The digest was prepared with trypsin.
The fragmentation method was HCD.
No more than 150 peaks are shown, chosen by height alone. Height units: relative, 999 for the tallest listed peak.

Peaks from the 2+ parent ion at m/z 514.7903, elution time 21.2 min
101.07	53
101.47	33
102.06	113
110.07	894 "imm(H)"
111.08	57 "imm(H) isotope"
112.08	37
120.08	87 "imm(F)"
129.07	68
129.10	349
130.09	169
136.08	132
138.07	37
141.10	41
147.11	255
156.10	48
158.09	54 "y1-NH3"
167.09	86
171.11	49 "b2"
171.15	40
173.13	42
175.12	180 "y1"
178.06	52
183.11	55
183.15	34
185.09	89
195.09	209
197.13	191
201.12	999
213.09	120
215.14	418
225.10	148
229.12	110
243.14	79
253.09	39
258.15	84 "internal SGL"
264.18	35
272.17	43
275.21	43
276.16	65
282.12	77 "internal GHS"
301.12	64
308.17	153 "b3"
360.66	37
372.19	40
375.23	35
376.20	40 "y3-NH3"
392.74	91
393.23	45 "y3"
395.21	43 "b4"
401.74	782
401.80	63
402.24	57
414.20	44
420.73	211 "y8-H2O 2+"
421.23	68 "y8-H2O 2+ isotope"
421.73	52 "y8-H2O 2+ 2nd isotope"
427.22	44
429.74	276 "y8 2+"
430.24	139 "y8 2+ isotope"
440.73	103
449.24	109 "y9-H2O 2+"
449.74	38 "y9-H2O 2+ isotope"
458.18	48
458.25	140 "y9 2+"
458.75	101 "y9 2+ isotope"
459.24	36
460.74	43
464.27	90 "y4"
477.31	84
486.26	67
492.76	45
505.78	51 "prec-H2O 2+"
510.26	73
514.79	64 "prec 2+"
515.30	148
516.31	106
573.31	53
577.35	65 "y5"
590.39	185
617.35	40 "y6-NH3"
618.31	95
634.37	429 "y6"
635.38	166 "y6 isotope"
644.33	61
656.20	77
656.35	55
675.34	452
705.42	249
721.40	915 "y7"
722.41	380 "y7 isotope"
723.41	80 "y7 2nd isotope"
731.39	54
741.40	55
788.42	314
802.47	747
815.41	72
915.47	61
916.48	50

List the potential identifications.
IGHSGLAFAR
Reliability: very high

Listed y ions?
y1, y3, y4, y5, y6, y7, y8 and y9.

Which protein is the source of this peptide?
Large ribosomal subunit protein uL13m (MRPL23, Q12487), residues 5 to 14.

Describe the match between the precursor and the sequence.
The calculated m/z comes out at 514.7854, for an error of +9.5 ppm.